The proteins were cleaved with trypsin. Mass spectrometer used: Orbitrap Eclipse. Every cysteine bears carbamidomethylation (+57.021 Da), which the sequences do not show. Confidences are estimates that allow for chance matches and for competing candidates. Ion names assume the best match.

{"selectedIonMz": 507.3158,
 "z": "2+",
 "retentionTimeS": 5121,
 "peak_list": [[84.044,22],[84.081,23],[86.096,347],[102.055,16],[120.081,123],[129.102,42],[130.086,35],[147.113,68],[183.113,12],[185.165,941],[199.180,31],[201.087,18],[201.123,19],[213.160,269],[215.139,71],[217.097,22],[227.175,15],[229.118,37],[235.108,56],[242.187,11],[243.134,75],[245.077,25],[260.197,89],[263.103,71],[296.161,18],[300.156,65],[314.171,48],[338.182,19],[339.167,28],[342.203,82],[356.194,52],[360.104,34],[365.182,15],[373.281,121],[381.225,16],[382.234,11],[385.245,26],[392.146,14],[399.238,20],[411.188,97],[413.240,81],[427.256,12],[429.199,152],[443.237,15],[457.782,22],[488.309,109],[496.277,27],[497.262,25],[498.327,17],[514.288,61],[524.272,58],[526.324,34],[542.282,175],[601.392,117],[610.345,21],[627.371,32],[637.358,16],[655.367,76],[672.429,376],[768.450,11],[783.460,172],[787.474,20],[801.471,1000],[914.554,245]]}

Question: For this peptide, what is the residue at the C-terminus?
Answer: Residue: lysine (K).

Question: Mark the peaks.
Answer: 147.113 [y(1)+] | 260.197 [y(2)+] | 373.281 [y(3)+] | 488.309 [y(4)+] | 601.392 [y(5)+] | 672.429 [y(6)+] | 801.471 [y(7)+] | 914.554 [y(8)+] | 457.782 [y(8)++] | 213.160 [b(2)+] | 342.203 [b(3)+] | 413.240 [b(4)+] | 526.324 [b(5)+] | 129.102 [y(1)-H2O+] | 130.086 [y(1)-NH3+] | 242.187 [y(2)-H2O+] | 783.460 [y(7)-H2O+] | 185.165 [a(2)+] | 385.245 [a(4)+] | 498.327 [a(5)+] | 199.180 [int(LL-CO)] | 201.087 [int(EA)] | 201.123 [int(LD-CO)] | 215.139 [int(LE-CO)] | 227.175 [int(LL)] | 229.118 [int(LD)] | 243.134 [int(LE)] | 296.161 [int(LEA-H2O)] | 300.156 [int(ALD)] | 314.171 [int(LEA)] | 427.256 [int(LEAL)] | 429.199 [int(EALD)] | 84.044 [Imm-E-H2O] | 84.081 [Imm-K-NH3] | 86.096 [Imm-L/I] | 102.055 [Imm-E]

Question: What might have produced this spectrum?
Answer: {"VLEALDLLK": "confident"}